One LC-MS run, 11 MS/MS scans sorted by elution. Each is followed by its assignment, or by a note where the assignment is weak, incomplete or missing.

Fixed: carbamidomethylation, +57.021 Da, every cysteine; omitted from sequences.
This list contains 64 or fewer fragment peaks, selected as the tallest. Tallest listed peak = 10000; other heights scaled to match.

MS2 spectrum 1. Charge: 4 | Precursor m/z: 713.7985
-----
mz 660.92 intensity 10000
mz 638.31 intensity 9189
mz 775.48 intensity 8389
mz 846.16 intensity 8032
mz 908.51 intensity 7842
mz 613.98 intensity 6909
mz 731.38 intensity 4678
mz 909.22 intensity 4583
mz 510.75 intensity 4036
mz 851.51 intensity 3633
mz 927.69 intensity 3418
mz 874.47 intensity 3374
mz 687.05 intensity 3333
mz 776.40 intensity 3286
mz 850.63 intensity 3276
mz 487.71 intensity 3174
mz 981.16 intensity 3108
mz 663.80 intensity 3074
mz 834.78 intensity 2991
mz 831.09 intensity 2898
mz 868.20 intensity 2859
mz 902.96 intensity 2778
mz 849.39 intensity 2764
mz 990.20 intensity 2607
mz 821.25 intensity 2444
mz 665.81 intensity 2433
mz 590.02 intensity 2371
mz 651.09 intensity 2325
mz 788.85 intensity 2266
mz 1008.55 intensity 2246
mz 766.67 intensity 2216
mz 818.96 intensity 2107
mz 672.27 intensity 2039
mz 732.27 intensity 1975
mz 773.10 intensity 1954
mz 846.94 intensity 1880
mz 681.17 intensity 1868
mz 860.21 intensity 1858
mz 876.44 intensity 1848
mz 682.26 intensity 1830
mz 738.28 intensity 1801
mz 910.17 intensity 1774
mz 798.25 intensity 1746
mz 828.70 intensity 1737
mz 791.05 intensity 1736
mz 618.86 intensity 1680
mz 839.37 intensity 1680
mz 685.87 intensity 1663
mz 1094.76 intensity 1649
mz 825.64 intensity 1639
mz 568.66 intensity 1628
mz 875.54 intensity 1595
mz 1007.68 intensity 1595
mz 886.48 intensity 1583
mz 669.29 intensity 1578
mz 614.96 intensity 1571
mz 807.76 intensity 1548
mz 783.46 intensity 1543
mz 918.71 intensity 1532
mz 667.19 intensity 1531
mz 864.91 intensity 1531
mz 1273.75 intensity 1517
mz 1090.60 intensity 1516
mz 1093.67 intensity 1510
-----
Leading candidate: [Formyl]-CDPHEATCYDDGKTYHVGEQWQK, 0.65; or another sequence or form, 0.35
Annotated peaks:
775.48,y6
874.47,y7 +V
638.31,y10++ +TYH
487.71,y12+++ +GK
846.16,y14++ +DD
927.69,y15++ +Y
618.86,y15+++
1007.68,y16++ +C
1093.67,y18++ +AT
850.63,y21+++ +PHE
667.19,b5
738.28,b6 +A
839.37,b7 +T
990.20,b16++
821.25,b7-H2O
776.40,y6 isotope
875.54,y7 isotope

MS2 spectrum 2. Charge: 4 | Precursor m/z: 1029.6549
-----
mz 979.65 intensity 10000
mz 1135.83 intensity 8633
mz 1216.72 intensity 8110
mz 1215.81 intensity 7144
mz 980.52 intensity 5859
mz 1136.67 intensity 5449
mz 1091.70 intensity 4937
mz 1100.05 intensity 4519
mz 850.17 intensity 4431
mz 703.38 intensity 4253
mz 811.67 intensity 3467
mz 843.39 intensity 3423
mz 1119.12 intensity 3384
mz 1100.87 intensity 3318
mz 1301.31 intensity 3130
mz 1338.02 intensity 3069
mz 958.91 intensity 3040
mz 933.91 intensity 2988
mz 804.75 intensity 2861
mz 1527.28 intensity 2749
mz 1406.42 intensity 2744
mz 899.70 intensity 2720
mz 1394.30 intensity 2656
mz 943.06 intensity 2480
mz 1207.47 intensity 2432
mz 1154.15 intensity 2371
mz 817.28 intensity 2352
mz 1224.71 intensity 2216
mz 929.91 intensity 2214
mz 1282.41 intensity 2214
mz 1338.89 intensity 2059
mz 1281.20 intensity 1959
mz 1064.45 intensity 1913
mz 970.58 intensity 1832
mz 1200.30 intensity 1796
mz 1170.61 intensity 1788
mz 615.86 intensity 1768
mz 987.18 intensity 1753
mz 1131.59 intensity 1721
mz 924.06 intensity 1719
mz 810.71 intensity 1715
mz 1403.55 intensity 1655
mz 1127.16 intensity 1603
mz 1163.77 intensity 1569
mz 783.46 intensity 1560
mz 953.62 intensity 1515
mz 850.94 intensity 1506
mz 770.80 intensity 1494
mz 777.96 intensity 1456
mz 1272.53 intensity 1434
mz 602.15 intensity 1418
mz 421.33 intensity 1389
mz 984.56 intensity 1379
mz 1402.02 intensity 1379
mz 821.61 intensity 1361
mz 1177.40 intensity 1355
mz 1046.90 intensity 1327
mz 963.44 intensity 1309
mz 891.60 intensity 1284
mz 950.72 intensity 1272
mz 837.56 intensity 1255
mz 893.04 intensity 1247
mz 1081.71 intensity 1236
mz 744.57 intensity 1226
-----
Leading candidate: SKSCEDIDECSENMCAQLCVNYP[Oxidation]GGYTCYCDGKK isolated at M+1, 0.80; or SKSCEDIDECSENM[Oxidation]CAQLCVNYPGGYTCYCDGKK isolated at M+1, 0.10
Same sequence; the site is what is uncertain.
Annotated peaks, assuming the first:
850.17,y14++
979.65,y16++ +CV
1100.05,y18++ +QL
1135.83,y19++ +A
1215.81,y20++ +C
1281.20,y21++ +M
1338.02,y22++ +N
1064.45,b9
777.96,b13++
843.39,b14++ +M
958.91,b16++ +CA
1177.40,y9-NH3
1403.55,y12-H2O
1207.47,b10-NH3

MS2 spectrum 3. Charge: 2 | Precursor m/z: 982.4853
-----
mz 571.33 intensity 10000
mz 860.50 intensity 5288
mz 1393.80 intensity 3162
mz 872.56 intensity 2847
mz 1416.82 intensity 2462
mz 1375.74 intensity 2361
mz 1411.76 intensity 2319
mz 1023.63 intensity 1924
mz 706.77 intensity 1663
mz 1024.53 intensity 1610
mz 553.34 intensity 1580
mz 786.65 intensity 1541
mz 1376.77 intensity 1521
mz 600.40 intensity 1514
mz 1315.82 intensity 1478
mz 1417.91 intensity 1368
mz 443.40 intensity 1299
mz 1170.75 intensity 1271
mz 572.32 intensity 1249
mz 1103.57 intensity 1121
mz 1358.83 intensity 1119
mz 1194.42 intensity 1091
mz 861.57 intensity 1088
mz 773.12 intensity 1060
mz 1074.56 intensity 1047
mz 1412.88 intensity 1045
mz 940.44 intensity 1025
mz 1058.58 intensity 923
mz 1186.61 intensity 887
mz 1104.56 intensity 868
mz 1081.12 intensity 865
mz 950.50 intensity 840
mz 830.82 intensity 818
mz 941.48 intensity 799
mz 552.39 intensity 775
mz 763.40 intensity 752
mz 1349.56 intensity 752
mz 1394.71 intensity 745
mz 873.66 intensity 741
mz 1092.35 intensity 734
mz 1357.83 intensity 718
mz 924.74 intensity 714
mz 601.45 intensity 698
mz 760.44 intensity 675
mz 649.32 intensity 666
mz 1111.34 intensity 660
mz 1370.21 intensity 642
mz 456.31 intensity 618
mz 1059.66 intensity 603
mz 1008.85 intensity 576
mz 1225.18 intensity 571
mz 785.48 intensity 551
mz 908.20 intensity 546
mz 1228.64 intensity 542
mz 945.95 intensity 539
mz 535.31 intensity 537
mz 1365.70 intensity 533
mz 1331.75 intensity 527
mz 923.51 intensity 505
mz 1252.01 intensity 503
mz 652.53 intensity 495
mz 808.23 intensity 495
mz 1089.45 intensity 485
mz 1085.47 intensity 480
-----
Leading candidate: [Formyl]-YLDKTEQWSTLPPETK, 0.85; or another sequence or form, 0.15
Annotated peaks:
571.33,y5
785.48,y7 +TL
872.56,y8 +S
1058.58,y9 +W
1186.61,y10 +Q
1315.82,y11 +E
1416.82,y12 +T
773.12,y13++ +K
830.82,y14++ +D
649.32,b5
1393.80,b11
456.31,y4-H2O
553.34,y5-H2O
760.44,b6-H2O
1074.56,b8-H2O
1375.74,b11-H2O
572.32,y5 isotope
873.66,y8 isotope
1059.66,y9 isotope
1394.71,b11 isotope
1417.91,y12 isotope

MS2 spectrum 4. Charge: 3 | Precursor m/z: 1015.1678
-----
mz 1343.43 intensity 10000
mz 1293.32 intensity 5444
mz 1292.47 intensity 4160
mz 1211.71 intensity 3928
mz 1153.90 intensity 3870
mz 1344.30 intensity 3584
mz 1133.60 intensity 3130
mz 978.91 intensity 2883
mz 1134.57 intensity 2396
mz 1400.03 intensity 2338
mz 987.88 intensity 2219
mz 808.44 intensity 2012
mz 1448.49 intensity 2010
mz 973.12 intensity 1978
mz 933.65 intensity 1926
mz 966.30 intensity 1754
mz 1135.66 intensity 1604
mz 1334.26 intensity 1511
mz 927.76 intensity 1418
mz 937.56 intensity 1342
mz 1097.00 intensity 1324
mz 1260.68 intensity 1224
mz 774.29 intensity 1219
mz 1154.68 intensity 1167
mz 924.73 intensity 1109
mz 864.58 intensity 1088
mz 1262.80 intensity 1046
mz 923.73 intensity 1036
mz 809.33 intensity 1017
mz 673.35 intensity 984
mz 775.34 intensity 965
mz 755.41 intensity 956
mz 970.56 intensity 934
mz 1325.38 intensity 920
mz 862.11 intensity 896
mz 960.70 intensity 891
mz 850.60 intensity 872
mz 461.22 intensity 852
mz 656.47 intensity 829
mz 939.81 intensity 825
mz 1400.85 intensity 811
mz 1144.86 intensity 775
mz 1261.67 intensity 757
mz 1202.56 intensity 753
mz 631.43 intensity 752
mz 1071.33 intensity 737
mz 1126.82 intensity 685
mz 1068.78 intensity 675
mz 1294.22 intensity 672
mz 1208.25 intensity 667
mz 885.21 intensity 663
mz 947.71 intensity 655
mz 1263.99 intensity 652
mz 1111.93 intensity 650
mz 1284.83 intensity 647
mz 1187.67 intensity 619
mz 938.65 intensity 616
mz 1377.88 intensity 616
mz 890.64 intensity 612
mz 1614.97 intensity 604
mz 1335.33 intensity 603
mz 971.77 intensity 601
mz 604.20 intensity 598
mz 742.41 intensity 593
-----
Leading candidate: not identified

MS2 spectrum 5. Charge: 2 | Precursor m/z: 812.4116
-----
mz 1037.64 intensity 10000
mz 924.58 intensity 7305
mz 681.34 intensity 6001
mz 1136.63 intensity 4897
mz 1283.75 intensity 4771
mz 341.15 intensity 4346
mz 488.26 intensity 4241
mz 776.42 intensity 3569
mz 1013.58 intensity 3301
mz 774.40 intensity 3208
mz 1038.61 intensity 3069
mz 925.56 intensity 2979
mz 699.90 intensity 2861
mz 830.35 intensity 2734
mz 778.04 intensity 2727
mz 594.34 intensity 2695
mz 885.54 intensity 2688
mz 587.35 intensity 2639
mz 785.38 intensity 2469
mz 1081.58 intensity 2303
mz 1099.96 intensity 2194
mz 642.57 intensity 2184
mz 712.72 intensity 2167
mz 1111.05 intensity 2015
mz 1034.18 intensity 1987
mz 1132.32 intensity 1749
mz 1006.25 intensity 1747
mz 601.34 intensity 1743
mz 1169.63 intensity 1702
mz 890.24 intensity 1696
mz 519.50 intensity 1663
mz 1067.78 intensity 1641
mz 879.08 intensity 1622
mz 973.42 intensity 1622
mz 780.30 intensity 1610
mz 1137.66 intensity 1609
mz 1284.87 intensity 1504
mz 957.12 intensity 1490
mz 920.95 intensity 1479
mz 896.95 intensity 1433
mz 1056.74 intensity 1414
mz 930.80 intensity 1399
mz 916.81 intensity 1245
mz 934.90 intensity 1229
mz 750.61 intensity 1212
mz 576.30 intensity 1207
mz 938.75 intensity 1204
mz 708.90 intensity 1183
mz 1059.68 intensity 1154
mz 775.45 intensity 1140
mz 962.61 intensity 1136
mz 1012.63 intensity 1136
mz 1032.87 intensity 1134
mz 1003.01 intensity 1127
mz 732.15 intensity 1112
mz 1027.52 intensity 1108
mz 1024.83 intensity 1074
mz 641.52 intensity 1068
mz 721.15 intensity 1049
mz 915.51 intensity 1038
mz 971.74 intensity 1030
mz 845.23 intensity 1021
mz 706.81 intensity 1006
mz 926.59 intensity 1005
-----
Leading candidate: [Formyl]-NVVFVIDKSGSMSGR, 0.40; or another sequence or form, 0.60
Annotated peaks:
594.34,y6
681.34,y7 +S
924.58,y9 +DK
1037.64,y10 +I
519.50,y10++
1136.63,y11 +V
1283.75,y12 +F
642.57,y12++
341.15,b3 +[Formyl]-NVV
488.26,b4 +F
587.35,b5 +V
576.30,y6-H2O
1012.63,b9-H2O
1013.58,b9-NH3
1038.61,y10 isotope
1137.66,y11 isotope
1284.87,y12 isotope

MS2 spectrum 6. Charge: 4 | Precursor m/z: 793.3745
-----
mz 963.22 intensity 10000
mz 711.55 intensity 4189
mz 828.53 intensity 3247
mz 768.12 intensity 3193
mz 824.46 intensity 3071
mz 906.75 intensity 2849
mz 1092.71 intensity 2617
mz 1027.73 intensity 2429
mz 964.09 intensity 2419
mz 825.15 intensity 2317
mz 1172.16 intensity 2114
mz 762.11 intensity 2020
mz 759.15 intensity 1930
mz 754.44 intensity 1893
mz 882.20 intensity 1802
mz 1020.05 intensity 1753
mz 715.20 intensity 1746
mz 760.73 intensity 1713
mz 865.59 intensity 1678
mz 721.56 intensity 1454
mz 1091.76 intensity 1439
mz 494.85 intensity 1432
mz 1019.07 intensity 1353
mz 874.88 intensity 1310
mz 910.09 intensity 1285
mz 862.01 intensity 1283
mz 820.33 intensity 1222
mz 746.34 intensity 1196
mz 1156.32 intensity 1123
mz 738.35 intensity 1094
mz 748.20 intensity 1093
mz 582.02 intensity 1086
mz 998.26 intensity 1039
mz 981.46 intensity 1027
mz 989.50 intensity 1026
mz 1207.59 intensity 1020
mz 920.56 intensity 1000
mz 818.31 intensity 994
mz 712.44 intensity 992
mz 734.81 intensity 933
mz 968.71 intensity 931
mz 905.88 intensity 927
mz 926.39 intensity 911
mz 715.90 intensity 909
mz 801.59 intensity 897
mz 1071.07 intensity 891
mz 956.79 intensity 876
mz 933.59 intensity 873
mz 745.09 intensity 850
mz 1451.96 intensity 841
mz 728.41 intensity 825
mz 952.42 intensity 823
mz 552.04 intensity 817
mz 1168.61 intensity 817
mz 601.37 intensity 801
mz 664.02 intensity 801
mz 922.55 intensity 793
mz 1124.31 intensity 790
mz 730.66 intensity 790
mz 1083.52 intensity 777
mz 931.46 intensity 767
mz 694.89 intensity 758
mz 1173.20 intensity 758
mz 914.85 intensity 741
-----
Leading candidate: DGEKVSVLCQENYLIQEGEEITCKDGR isolated at M+1, 0.25; or DGEKVSVLCQENYLIQ[Deamidated]EGEEITCKDGR, 0.05; or DGEKVSVLCQEN[Deamidated]YLIQEGEEITCKDGR, 0.05; or another sequence or form, 0.65
Annotated peaks, assuming the first:
711.55,y12++
768.12,y13++ +I
824.46,y14++ +L
905.88,y15++ +Y
963.22,y16++ +N
1027.73,y17++ +E
1091.76,y18++ +Q
715.20,b7
828.53,b8 +L
494.85,b9++ +C
762.11,b13++
818.31,b14++ +L
874.88,b15++ +I

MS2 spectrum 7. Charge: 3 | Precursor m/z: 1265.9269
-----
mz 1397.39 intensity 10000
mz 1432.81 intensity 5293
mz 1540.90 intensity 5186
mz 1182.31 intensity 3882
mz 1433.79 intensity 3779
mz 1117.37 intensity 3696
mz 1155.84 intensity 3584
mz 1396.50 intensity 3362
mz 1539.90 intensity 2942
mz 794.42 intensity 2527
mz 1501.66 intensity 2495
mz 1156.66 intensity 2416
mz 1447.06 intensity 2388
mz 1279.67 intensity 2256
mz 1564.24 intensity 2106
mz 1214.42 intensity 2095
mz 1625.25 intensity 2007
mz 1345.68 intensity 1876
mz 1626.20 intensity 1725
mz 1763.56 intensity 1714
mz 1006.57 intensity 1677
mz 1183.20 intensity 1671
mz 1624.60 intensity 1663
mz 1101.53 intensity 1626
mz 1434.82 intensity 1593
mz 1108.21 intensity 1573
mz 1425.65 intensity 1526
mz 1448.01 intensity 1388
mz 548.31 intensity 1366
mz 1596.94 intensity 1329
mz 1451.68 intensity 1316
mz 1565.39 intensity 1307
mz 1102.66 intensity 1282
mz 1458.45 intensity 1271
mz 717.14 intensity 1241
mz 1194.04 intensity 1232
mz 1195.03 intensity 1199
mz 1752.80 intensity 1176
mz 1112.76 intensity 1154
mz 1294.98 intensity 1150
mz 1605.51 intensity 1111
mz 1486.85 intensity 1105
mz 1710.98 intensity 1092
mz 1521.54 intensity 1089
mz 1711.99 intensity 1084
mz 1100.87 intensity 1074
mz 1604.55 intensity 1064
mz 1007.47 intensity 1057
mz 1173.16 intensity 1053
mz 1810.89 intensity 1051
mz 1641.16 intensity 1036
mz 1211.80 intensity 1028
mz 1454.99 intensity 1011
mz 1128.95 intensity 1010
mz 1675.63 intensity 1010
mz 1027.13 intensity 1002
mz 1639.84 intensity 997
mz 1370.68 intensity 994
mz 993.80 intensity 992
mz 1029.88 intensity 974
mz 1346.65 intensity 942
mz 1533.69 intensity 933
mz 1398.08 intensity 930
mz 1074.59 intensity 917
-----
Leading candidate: SEDAGGAEGETPHMLLRPHVFMPEVTPDMDYLPR isolated at M+1, 0.50; or SEDAGGAEGETPHMLLR[Deamidated]PHVFMPEVTPDMDYLPR, 0.30; or another sequence or form, 0.20
Annotated peaks, assuming the first:
548.31,y4
794.42,y6 +MD
1006.57,y8 +PD
1432.81,y12
1710.98,y14 +FM
1100.87,y18++
1396.50,y23++
1447.06,y24++ +T
1539.90,y26++ +GE
1027.13,y26+++
1604.55,y27++ +E
1639.84,y28++ +A
1112.76,y29+++ +G
1101.53,b12
993.80,b19++
1182.31,b22++ +VFM
1501.66,b28++
1624.60,b30++ +MD
1810.89,b33++ +YLP
1173.16,b22-H2O++
717.14,y12++ or b8
1007.47,y8 isotope
1102.66,b12 isotope
1433.79,y12 isotope
1711.99,y14 isotope

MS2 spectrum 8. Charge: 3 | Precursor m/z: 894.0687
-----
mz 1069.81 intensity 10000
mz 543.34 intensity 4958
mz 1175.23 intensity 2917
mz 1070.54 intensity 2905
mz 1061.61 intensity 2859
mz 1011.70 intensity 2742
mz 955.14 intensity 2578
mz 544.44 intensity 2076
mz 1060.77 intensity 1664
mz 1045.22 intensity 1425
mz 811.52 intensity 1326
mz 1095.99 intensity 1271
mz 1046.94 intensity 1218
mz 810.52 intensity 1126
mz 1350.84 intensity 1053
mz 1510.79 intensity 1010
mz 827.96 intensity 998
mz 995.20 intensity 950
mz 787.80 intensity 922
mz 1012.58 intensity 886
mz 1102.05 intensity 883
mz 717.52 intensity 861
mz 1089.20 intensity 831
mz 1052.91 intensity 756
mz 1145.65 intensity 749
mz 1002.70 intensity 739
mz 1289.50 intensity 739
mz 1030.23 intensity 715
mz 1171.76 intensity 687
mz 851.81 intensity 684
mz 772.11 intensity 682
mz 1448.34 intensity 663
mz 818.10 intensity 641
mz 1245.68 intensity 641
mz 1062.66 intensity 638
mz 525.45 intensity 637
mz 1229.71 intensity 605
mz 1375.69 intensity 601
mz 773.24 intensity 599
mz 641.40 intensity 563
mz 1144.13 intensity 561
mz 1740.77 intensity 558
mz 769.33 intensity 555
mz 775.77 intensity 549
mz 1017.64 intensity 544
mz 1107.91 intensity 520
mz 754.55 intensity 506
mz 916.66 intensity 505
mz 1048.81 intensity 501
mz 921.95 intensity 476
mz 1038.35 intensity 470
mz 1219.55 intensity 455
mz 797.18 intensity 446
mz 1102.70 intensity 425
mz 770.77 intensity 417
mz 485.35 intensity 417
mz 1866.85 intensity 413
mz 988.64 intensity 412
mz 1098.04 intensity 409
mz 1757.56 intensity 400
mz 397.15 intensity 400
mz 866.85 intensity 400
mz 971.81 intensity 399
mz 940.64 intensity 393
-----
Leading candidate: no reliable match

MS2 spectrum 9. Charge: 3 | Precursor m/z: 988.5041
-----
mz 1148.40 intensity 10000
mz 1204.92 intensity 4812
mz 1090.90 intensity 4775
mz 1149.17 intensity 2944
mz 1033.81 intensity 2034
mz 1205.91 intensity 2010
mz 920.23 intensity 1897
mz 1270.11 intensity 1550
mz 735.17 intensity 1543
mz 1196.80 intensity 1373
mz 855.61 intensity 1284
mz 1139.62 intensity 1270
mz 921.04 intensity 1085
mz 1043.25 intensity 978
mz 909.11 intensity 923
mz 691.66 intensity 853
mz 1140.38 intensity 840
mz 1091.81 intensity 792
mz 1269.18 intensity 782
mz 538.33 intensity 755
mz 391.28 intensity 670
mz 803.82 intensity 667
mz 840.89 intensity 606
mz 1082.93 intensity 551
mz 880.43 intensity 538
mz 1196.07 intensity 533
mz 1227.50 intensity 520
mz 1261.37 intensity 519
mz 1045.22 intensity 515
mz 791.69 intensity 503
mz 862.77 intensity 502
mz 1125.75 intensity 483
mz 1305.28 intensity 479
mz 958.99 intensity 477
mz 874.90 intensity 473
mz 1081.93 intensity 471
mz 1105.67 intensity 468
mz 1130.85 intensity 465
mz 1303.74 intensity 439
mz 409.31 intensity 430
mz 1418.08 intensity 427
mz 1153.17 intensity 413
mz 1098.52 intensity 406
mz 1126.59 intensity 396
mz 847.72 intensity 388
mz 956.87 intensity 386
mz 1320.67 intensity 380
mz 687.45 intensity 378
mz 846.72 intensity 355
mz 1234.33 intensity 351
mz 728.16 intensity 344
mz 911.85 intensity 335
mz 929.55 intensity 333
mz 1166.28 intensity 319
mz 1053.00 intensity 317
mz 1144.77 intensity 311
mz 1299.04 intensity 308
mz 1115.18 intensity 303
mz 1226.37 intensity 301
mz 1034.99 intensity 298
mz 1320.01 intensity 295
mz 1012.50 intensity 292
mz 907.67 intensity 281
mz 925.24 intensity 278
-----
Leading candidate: ELT[Dehydrated]TEIDNNIEQISSYKSEITELRR, 0.50; or ELTT[Dehydrated]EIDNNIEQISSYKSEITELRR, 0.25; or E[Dehydrated]LTTEIDNNIEQISSYKSEITELRR, 0.15
Same sequence; the site is what is uncertain.
Annotated peaks, assuming the first:
735.17,y12++
855.61,y14++ +QI
920.23,y15++ +E
1033.81,y17++ +NI
1090.90,y18++ +N
1148.40,y19++ +D
1204.92,y20++ +I
1269.18,y21++ +E
1012.50,b9
538.33,b5-H2O
691.66,y11++ or b12++

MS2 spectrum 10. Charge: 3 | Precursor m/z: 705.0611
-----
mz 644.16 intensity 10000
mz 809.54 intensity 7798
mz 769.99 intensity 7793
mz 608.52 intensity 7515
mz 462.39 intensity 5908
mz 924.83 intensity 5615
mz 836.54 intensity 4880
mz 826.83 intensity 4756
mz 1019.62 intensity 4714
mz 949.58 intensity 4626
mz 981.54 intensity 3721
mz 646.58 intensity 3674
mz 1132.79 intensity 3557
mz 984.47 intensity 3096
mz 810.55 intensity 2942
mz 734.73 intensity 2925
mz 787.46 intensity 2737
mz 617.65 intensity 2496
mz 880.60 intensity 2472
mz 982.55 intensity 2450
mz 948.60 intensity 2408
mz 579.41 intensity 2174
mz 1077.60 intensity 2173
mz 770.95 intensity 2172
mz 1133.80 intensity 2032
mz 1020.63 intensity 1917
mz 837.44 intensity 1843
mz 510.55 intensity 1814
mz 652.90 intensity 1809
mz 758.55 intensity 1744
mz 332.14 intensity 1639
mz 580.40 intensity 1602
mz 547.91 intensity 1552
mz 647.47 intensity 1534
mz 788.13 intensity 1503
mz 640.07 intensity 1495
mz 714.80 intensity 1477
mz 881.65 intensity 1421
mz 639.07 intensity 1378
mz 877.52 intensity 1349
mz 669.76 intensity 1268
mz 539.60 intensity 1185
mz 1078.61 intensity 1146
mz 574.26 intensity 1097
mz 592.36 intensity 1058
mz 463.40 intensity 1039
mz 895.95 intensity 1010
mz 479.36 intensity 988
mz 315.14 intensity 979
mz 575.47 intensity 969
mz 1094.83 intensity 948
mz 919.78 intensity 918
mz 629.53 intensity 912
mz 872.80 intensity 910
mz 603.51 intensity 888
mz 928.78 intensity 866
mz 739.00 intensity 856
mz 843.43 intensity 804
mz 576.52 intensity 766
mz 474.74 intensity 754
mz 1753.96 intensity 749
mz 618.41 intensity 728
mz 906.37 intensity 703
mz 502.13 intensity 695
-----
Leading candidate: [Formyl]-ASAGLLGAHAAAITAYALTLTK, 0.75; or AS[Formyl]AGLLGAHAAAITAYALTLTK, 0.15
Same sequence; the site is what is uncertain.
Annotated peaks, assuming the first:
462.39,y4
575.47,y5 +L
646.58,y6 +A
809.54,y7 +Y
880.60,y8 +A
981.54,y9 +T
1094.83,y10 +I
547.91,y10++
758.55,y15++
843.43,y17++ +LG
928.78,y19++ +GL
315.14,b4
877.52,b10
948.60,b11 +A
474.74,b11++
1019.62,b12 +A
510.55,b12++
1132.79,b13 +I
617.65,b14++ +T
652.90,b15++ +A
734.73,b16++ +Y
769.99,b17++ +A
826.83,b18++ +L
984.47,b21++ +TLT
629.53,y6-NH3
919.78,y19-H2O++
502.13,b12-NH3++
608.52,b14-H2O++
644.16,b15-H2O++
924.83,b20-H2O++
463.40,y4 isotope
647.47,y6 isotope
810.55,y7 isotope
881.65,y8 isotope
982.55,y9 isotope
1020.63,b12 isotope
1133.80,b13 isotope

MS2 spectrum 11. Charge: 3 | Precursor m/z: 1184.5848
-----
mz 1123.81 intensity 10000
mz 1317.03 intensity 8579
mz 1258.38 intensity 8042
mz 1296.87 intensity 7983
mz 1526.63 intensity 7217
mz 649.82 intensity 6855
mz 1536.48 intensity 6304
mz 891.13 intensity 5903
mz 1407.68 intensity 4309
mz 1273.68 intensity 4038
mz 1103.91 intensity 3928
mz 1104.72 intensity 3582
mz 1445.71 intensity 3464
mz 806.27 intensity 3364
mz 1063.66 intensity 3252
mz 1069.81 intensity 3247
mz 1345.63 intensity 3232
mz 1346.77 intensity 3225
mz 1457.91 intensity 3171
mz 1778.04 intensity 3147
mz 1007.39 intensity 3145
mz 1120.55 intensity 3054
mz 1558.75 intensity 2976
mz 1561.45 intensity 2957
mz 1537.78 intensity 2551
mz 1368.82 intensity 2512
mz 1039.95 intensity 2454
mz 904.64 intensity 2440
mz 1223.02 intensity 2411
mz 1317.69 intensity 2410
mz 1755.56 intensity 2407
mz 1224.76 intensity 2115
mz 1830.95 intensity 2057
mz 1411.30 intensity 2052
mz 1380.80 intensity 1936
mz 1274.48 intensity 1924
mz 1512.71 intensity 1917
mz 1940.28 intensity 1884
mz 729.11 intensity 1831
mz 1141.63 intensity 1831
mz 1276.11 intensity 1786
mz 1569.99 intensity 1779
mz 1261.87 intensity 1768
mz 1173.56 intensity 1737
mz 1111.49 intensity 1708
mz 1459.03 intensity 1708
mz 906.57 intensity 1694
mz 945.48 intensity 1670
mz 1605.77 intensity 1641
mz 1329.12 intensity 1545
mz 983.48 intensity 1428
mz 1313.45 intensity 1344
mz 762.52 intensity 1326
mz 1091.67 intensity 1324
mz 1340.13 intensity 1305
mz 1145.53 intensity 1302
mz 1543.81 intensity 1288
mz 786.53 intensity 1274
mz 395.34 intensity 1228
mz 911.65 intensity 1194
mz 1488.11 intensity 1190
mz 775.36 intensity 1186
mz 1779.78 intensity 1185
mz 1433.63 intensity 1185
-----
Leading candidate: [Formyl]-CTEEGKWSPELPVCAPIICPPPSIPTFATLR, 0.35; or another sequence or form, 0.65
Annotated peaks:
1296.87,y12
729.11,y13++ +C
1569.99,y14 +I
1273.68,y23++
1345.63,b11
1537.78,b27-H2O++
1346.77,b11 isotope

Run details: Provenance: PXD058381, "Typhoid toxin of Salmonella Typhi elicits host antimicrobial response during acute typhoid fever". The sample comes from Homo sapiens. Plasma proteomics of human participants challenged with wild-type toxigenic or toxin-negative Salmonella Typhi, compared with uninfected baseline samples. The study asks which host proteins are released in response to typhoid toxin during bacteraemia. Plasma immunodepleted of 14 abundant proteins (MARS-14), acetone precipitated, S-Trap trypsin digestion; nanoLC (125 min gradient, C18) on Orbitrap Elite, label-free quantification with MaxQuant. Sample conditions: material: blood plasma, immunodepleted of 14 abundant proteins. Proteolysis: trypsin. Instrument: LTQ Orbitrap Elite; fragmentation: CID. Low-resolution MS/MS; allow 0.5 m/z on fragment masses.